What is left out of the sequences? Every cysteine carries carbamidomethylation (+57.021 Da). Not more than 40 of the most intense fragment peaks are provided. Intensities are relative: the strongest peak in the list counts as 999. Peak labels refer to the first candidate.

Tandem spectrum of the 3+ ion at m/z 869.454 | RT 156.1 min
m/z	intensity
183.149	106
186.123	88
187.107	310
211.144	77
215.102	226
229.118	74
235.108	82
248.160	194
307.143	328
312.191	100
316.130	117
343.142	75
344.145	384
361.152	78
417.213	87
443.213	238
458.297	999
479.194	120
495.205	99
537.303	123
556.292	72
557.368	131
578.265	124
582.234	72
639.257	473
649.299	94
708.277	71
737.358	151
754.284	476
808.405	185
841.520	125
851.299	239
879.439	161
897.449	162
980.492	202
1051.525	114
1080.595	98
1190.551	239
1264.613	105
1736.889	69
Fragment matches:
- y2 +TK, 248.160
- y4 +PL, 458.297
- y5 +V, 557.368
- y11, 1264.613
- y15, 1736.889
- b2 +DV, 215.102
- b3 +E, 344.145
- b4 +V, 443.213
- b5 +L, 556.292
- b10, 1080.595
- a2, 187.107
- internal-PLT, 312.191
What it could be: {"DVEVLEGKPIYVDCFGN(deam)LVPLTK": "30%", "DVEVLEGKPIYVDCFGNLVPLTK as its M+1 isotope": "5%"}
The extra dalton could be deamidation or an isotope peak.
Precursor neutral mass: 2605.340 Da

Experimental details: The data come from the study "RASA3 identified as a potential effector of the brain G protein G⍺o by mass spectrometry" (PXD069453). Taxon: Mus musculus. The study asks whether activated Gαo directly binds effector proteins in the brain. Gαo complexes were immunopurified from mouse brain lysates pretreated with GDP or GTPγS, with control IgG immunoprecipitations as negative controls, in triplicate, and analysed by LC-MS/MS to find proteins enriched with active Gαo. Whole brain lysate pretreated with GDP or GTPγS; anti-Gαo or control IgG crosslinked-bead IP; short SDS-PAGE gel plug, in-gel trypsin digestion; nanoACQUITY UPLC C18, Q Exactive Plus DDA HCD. Experimental condition: material: whole brain lysate immunoprecipitate; treatment: anti-Gαo IP, GTPγS; dose: 100 µM nucleotide; extract: gel plug in-gel tryptic digest. Proteolytic enzyme: trypsin. Measurements were performed with Q Exactive Plus as the instrument.